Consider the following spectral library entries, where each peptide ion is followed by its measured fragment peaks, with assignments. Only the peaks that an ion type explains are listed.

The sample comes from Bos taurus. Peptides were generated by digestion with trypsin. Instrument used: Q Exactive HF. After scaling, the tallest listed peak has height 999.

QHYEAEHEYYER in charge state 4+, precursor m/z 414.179
136.076: 999 imm(Y)
158.092: 93 y1-NH3
175.119: 303 y1
249.098: 548 b2-NH3
267.109: 82 int(EH)
286.150: 118 y2-H2O
293.112: 66 int(YE)
304.161: 226 y2
412.161: 135 b3-NH3
448.695: 128 y6²⁺
449.198: 143 y6²⁺ isotope
467.221: 121 y3
541.205: 81 b4-NH3
612.237: 67 b5-NH3
630.285: 236 y4
694.787: 69 y10²⁺
741.284: 110 b6-NH3
759.320: 200 y5
Confidence: firm, 99%

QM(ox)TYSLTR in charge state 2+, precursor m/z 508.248
84.045: 228 imm(Q-NH3)
86.097: 211 imm(L/I)
101.071: 180 a1
136.075: 171 imm(Y)
175.119: 357 y1
258.090: 101 b2-H2O
259.075: 399 b2-NH3
276.166: 191 y2
360.122: 268 b3-NH3
361.695: 123 y6-H2O²⁺
389.250: 246 y3
476.282: 972 y4
499.241: 999 precursor-H2O²⁺
639.345: 403 y5
740.392: 599 y6
Confidence: firm, 99%

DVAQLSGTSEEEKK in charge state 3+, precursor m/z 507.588
129.103: 104 y1-H2O
147.113: 56 y1
187.108: 999 a2
200.104: 390 int(AQ)
215.103: 292 b2
275.208: 57 y2
313.189: 46 int(AQL)
497.738: 95 y9²⁺
554.281: 127 y10²⁺
609.306: 64 y11-H2O²⁺
609.801: 79 y11-NH3²⁺
653.827: 113 y12²⁺
749.369: 70 y6
907.445: 98 y8
994.473: 273 y9
1107.551: 149 y10
Confidence: firm, 99%

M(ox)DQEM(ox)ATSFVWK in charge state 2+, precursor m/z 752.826
120.081: 214 imm(F)
129.103: 360 y1-H2O
147.113: 548 y1
159.092: 246 imm(W)
263.070: 304 b2
333.191: 999 y2
391.128: 416 b3
432.261: 249 y3
520.170: 185 b4
666.357: 206 y5
767.413: 357 y6
838.445: 518 y7
1114.529: 284 y9
1242.564: 187 y10
Confidence: firm, 99%